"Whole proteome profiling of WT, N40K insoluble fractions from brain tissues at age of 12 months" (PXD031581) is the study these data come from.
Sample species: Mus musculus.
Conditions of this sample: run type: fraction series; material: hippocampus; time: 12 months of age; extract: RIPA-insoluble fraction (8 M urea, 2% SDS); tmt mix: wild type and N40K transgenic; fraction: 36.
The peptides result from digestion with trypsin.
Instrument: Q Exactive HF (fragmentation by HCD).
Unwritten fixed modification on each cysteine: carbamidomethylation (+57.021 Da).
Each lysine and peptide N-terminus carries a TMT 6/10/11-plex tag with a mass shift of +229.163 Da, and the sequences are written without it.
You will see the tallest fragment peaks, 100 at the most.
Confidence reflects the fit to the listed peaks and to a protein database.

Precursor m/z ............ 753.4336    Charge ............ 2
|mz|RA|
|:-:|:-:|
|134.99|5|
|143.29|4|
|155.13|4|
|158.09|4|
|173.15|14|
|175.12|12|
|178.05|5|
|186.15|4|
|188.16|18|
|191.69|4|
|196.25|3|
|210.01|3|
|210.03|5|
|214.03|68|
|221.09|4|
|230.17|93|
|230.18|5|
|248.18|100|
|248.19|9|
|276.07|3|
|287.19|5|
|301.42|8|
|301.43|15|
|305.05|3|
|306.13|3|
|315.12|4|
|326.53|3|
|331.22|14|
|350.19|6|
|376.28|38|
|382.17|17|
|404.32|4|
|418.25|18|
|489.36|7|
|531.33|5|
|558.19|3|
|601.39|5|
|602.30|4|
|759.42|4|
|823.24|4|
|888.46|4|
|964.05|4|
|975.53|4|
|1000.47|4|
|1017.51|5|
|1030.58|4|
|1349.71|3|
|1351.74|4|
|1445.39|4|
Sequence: TSLNNEELK
Reliability: secure, 99%
Runners-up: n/a
Theoretical neutral mass: 1504.8503 Da | Precursor error: +1.6 ppm | Matched intensity: 34% | Backbone bonds with an ion: 7 of 8 | Protein match: Protein unc-13 homolog C (Unc13c, Q8K0T7)
Peak identities: tag ion (230.17), b1+ (331.22), y1+ (376.28), b2+ (418.25), y2+ (489.36), b3+ (531.33), b5+ (759.42), b6+ (888.46), y6+ (975.53), b7-NH3+ (1000.47), b7+ (1017.51)